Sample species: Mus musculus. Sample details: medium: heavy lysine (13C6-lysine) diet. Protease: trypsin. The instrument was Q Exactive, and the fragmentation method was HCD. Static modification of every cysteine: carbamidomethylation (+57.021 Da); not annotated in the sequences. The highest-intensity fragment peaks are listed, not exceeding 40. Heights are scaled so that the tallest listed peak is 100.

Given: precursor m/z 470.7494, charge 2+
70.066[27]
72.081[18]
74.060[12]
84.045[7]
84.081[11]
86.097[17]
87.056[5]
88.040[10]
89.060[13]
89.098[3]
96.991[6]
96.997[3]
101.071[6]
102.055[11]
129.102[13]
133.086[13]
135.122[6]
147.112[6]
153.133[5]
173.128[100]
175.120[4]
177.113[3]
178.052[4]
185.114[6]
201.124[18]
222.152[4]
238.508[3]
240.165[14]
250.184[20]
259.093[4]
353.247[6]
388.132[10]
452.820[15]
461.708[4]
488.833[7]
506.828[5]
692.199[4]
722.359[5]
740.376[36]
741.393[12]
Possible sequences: {"TVEEELSK[Label:13C(6)]": "near certain, 98%"}
Calculated monoisotopic mass: 939.4856 Da
Precursor mass error: -1.5 ppm
Explained intensity: 57%
Bonds covered: 4 of 7
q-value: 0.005
Taxon: Mus musculus
Neutral mass: 939.484 Da
Order not fixed by the main ion series: T1-V2
Peaks accounted for:
72.081 V immonium
74.060 a(1)
84.045 E-H2O immonium
86.097 L/I immonium
102.055 E immonium
135.122 y(1)-H2O
153.133 y(1)
173.128 a(2)
201.124 b(2)
222.152 y(2)-H2O
240.165 y(2)
259.093 EE internal
353.247 y(3)
388.132 EEE internal
722.359 y(6)-H2O
740.376 y(6)